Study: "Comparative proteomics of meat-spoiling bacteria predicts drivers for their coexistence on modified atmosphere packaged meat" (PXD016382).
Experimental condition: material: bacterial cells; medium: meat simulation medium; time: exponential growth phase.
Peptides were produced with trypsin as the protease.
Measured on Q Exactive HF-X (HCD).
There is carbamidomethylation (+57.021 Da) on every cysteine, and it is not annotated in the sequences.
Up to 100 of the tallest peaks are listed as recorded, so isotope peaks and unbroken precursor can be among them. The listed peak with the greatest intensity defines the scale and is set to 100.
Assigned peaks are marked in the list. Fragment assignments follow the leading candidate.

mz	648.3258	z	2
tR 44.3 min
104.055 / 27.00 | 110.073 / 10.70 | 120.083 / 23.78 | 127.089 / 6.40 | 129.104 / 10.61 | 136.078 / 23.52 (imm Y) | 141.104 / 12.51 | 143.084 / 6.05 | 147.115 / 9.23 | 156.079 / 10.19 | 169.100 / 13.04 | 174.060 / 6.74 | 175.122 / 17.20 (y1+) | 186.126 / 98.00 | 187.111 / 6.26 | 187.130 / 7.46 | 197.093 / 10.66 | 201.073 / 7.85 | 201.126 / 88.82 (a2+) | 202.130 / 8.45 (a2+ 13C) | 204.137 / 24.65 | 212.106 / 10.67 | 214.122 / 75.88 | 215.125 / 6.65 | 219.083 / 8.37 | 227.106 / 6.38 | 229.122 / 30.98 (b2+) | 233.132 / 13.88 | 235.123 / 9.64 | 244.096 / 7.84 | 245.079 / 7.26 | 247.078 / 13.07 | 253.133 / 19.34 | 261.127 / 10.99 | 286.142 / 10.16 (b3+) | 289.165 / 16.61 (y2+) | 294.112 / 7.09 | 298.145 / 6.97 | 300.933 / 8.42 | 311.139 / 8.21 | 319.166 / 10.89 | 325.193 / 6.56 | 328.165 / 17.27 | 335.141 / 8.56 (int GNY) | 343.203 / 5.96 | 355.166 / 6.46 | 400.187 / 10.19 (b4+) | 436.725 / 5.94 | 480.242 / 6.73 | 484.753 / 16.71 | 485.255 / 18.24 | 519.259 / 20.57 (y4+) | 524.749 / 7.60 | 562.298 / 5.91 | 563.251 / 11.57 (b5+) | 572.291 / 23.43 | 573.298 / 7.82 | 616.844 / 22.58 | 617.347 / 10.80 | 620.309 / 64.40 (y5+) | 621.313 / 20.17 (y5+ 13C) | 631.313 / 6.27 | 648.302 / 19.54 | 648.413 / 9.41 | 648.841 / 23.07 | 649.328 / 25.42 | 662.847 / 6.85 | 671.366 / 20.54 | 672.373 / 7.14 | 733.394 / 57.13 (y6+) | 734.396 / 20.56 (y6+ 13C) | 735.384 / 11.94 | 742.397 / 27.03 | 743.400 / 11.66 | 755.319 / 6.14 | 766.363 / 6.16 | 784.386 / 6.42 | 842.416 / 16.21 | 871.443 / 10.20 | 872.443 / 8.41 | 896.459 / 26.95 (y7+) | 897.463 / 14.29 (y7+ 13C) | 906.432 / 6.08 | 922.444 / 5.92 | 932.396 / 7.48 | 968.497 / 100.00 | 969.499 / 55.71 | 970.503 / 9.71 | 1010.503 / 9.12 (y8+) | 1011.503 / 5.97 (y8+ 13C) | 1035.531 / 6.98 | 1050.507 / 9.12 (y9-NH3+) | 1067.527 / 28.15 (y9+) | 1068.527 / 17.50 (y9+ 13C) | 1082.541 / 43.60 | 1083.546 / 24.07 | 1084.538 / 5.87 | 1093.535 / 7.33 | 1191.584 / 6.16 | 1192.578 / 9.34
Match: DLGNYLTTENR
ID confidence: 99%
Close rivals: none
Mods: none
Calculated monoisotopic mass: 1294.6153 Da
Bonds covered: 8 of 10
Precursor neutral mass: 1294.637 Da
Order not fixed by the main ion series: D1-L2, T8-E9